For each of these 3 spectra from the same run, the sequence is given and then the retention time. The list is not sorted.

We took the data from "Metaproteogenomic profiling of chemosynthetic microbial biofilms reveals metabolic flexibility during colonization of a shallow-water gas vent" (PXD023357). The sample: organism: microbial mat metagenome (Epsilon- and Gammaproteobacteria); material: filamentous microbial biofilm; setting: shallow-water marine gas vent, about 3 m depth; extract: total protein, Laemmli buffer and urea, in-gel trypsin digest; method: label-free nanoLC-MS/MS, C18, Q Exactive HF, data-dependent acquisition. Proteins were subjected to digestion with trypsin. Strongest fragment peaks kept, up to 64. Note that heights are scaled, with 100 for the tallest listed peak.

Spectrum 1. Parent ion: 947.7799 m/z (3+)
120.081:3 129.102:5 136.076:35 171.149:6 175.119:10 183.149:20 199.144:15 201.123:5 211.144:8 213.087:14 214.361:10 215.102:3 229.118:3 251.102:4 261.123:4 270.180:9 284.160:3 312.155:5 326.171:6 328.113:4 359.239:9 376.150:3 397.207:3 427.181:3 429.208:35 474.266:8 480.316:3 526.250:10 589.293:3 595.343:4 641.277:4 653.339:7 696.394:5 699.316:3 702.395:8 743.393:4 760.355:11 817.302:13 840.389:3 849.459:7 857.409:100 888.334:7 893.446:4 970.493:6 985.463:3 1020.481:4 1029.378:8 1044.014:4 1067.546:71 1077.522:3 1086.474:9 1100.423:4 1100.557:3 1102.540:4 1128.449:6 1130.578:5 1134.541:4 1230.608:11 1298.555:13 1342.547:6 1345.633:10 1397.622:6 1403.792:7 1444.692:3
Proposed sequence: VVAPLDTN[Deamidated]C[Carbamidomethyl]DPDVVDYPIPGNDDAIR (prob. 95%)
Ion assignments:
ion	m/z
y8	857.409
y10	1067.546
y8^2	429.208
imm. Y	136.076
int PL-28	183.149
b2	199.144
int DP	213.087
b12	1298.555
y11	1230.608
y7	760.355
y1	175.119
y12	1345.633
int PDVVD	526.250
b10	1086.474
b3	270.180
y3	359.239
int PL	211.144
y4	474.266
y9	970.493
int PLD	326.171
a2	171.149
b13	1397.622
int PDV	312.155
b7	696.394
int LD-28	201.123
int DPD	328.113
b6	595.343
int YP	261.123
y13	1444.692
int APLD	397.207
y8-17	840.389
b5	480.316
int LD	229.118
int DYP	376.150
int DV	215.102
y5	589.293
int DPDV	427.181
Retention time: 134.3 min

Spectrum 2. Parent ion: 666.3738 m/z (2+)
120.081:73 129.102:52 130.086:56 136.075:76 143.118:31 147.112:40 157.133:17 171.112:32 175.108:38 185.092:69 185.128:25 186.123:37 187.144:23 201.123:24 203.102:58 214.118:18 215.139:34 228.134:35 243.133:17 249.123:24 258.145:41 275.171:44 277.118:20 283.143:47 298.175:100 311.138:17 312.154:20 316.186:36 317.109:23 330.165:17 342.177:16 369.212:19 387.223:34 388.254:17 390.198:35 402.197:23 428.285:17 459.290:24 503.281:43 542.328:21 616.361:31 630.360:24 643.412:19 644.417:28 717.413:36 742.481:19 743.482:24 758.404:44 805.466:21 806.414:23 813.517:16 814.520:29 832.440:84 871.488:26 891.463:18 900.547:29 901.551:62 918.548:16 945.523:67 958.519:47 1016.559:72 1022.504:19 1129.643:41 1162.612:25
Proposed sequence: TTLAIDTIIN[Deamidated]QK (prob. 95%)
Ion assignments:
ion	m/z
b3-18	298.175
y7	832.440
y9	1016.559
b2-18	185.092
y8	945.523
b2	203.102
y1-17	130.086
y1-18	129.102
y2	275.171
y4	503.281
y10	1129.643
y2-17	258.145
y1	147.112
a2	175.108
b3	316.186
y6	717.413
y3	390.198
b4	387.223
int TL	215.139
y5	616.361
int LA	185.128
int TL-28	187.144
int IDT-18	312.154
b4-18	369.212
int IDT	330.165
int LA-28	157.133
Retention time: 128.1 min

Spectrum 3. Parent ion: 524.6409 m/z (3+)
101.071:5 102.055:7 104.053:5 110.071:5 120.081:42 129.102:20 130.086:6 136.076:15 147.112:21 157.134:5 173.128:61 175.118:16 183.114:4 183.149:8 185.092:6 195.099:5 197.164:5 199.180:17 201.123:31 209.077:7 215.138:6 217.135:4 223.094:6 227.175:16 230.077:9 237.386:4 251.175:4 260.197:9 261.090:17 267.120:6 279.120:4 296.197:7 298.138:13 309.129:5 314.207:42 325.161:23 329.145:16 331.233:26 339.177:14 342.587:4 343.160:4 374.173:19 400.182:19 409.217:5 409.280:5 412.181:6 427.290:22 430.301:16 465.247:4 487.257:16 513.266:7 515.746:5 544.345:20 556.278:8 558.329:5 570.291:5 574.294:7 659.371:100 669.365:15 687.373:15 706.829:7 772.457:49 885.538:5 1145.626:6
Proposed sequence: TVIIMELIN[Deamidated]NVALK (prob. 95%)
Ion assignments:
ion	m/z
y6	659.371
a2	173.128
y7	772.457
b3	314.207
b2	201.123
y3	331.233
b4	427.290
y1	147.112
y1-18	129.102
y5	544.345
int IME	374.173
int N[Deamidated]NVA	400.182
int II-28	199.180
int ME	261.090
int II	227.175
y4	430.301
int IIME	487.257
int N[Deamidated]NV	329.145
b6	687.373
b6-18	669.365
y2	260.197
int N[Deamidated]N	230.077
imm. E	102.055
b3-18	296.197
y1-17	130.086
y10	1145.626
y8	885.538
b4-18	409.280
b5	558.329
imm. M	104.053
int IN[Deamidated]N	343.160
b2-18	183.114
Retention time: 149.2 min